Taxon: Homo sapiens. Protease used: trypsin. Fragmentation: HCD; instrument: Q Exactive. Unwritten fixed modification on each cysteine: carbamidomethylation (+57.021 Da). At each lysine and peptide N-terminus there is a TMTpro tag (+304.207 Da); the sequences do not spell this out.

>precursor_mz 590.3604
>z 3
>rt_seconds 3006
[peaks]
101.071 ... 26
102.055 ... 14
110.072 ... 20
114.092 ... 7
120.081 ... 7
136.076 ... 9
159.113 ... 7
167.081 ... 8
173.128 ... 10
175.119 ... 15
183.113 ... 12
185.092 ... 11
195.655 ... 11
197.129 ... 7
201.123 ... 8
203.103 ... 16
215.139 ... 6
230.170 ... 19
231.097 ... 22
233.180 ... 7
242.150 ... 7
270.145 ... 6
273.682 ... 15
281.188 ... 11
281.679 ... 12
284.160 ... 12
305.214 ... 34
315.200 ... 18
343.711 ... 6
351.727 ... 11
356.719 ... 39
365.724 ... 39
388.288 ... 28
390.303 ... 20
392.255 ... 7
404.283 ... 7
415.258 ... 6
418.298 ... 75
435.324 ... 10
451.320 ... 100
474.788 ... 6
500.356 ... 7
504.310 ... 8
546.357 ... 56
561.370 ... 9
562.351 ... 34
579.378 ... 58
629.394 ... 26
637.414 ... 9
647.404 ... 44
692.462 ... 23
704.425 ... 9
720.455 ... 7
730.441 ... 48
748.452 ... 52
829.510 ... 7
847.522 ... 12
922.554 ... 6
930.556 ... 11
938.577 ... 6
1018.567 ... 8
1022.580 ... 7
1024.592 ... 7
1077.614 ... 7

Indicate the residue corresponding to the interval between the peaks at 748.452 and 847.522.
The gap amounts to 99.070; the matching residue is valine (V) at residue mass 99.068.

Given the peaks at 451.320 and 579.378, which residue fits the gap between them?
A residue mass of 128.059, that of glutamine (Q), matches the observed gap of 128.058.

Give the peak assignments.
y1+ = 451.320, b1+ = 418.298, y2+ = 579.378, b2+ = 546.357, b4+ = 748.452, b4-H2O+ = 730.441, b3+ = 647.404, cleaved tag = 305.214, y2-NH3+ = 562.351, imm. Q = 101.071, b3-H2O+ = 629.394, y3+ = 692.462, internal TE = 231.097, a1+ = 390.303, internal TT = 203.103, imm. E = 102.055, y2-NH3++ = 281.679, b5+ = 847.522, internal TV-H2O = 183.113, b6-H2O+ = 930.556, internal TT-H2O = 185.092, internal TV-CO = 173.128, y2-H2O+ = 561.370, internal TV = 201.123, b7+ = 1077.614, a4+ = 720.455, internal LQ = 242.150, b5-H2O+ = 829.510, y5+ = 922.554

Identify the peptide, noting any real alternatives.
  IQTTVTELQK (confidence 0.99)

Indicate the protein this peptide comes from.
Early endosome antigen 1 (EEA1, Q15075), residues 834 to 843.

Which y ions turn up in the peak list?
y1, y2, y3 and y5.